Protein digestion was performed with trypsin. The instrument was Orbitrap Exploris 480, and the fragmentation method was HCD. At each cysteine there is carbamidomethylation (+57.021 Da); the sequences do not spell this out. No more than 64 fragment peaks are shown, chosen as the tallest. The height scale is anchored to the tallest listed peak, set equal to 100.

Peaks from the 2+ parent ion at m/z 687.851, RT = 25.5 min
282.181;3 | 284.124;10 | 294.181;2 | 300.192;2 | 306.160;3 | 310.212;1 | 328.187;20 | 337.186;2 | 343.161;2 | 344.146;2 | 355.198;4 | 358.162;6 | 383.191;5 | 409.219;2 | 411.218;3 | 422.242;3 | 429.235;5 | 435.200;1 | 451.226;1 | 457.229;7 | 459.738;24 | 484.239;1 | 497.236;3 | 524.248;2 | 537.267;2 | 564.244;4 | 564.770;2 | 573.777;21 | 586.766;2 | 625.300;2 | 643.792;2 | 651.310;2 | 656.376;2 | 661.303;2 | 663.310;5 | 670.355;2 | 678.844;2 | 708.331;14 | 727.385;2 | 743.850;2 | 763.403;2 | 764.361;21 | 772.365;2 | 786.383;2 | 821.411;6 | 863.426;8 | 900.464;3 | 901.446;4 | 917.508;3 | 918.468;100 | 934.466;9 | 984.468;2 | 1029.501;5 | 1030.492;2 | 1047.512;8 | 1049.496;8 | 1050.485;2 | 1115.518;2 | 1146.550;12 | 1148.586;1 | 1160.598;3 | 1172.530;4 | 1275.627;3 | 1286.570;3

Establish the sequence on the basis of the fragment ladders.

The precursor is at m/z 687.851, its charge is 2+, and its neutral mass is 1373.687 Da.

y ions read from the C-terminal end; the starting point is water plus a proton (19.018):
y2 294.181: +275.163 = a gap, perhaps F + K
y3 422.242: +128.061 = Q
y4 537.267: +115.025 = D
y5 651.310: +114.043 = N
y6 708.331: +57.021 = G
y7 821.411: +113.080 = L/I
y8 918.468: +97.057 = P
y9 1047.512: +129.044 = E
y10 1160.598: +113.086 = L/I
y11 1275.627: +115.029 = D
Subtracting the last y ion from MH+: 99.07 = V

b ions in order from the N-terminus, measured from a proton (1.007):
b? 328.187: +327.180 = residues left unassigned
b? 457.229: +129.042 = E

From these steps alone: VDLEPLGNDQ<gap 275.163>. Mass does not tell L from I, so L stands for either.

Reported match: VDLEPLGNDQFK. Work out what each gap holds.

275.163: FK, 275.163 by calculation
Total: 1373.683 Da calculated, 1373.687 Da from the precursor.

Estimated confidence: 99%
Marked peaks:
mz,ion
294.181,y2
300.192,a3
328.187,b3
358.162,int(DLE)
422.242,y3
429.235,a4
451.226,y8-NH3++
457.229,b4
459.738,y8++
497.236,int(PLGND)
537.267,y4
651.310,y5
678.844,prec-H2O++
708.331,y6
821.411,y7
900.464,y8-H2O
901.446,y8-NH3
918.468,y8
1029.501,y9-H2O
1030.492,y9-NH3
1047.512,y9
1160.598,y10
1275.627,y11